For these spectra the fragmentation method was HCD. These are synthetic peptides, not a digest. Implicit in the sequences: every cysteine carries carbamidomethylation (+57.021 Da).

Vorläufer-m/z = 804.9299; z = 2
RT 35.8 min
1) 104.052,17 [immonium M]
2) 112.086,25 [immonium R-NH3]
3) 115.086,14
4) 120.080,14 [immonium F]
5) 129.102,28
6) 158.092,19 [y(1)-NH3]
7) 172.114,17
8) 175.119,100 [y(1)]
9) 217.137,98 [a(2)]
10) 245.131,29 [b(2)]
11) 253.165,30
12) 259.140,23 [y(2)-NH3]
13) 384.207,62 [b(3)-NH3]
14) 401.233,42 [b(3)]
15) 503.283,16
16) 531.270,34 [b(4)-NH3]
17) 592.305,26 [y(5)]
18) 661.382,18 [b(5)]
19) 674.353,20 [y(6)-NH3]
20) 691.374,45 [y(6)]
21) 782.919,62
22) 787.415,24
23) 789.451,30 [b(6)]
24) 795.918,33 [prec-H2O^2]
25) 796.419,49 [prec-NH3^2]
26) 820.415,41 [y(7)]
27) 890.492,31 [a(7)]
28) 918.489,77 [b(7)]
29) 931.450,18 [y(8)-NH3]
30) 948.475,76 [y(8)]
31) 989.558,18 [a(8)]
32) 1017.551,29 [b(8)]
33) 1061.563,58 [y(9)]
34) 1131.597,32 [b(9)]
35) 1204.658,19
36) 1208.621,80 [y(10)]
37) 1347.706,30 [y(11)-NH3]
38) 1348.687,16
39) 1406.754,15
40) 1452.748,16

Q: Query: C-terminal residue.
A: Residue: arginine (R).

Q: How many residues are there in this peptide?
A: The peptide has 13 residues.

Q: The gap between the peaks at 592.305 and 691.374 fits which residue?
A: With a residue mass of 99.068, valine (V) matches the gap of 99.069.

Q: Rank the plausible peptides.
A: {"MLRFIQEVNTTTR": "very high"}